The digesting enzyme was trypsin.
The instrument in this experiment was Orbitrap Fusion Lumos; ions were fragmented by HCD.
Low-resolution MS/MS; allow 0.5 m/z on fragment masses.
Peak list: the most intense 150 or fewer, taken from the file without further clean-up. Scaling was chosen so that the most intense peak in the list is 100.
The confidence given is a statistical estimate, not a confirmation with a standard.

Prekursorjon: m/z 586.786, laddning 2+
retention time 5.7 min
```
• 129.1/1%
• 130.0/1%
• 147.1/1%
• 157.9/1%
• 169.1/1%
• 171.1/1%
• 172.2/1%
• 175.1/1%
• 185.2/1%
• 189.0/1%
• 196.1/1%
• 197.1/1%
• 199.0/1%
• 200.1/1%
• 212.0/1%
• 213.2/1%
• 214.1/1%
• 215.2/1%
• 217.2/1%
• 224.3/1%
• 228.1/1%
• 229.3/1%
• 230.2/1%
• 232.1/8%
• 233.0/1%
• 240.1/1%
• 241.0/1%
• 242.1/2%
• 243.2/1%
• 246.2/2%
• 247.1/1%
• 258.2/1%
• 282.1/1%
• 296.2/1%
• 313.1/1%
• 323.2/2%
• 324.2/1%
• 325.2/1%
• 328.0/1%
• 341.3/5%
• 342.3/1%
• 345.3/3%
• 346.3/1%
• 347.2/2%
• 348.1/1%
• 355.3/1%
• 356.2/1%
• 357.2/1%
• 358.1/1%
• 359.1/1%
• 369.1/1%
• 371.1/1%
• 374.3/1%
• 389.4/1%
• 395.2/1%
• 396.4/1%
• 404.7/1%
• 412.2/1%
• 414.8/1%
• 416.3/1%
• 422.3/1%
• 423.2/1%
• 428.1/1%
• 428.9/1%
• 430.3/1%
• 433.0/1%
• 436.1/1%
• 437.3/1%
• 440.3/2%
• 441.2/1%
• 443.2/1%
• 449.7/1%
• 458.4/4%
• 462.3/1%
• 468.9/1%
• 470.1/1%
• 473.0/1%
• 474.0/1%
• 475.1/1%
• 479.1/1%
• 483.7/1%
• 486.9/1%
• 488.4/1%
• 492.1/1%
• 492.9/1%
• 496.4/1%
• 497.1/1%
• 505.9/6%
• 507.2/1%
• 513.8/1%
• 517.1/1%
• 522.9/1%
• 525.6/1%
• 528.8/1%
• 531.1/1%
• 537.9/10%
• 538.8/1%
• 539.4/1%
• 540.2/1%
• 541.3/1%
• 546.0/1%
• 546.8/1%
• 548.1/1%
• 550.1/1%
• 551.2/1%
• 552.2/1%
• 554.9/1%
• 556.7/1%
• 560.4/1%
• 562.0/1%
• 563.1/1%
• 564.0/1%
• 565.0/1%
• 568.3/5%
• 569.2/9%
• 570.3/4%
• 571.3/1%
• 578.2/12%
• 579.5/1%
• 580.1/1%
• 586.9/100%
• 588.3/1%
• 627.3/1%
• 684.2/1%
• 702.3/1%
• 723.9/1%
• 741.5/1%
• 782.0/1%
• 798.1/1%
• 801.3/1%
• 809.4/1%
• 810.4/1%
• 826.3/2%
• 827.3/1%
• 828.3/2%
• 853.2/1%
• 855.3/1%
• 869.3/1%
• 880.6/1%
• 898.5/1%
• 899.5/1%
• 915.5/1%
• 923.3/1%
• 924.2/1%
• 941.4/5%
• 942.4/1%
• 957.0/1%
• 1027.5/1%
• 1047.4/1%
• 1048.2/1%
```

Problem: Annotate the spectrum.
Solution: 175.1 (y1+), 214.1 (y2-H2O+), 230.2 (a2+), 232.1 (y2+), 240.1 (b2-H2O+), 258.2 (b2+), 347.2 (y3+), 355.3 (b3+), 458.4 (y8++), 578.2 (p-H2O++), 826.3 (b7+), 827.3 (b7+ isotope), 898.5 (y8-NH3+), 899.5 (y8-NH3+ isotope), 941.4 (b8+), 942.4 (b8+ isotope), 1027.5 (y9-NH3+)

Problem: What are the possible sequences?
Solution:
1) QEPVRTDDGR | 0.99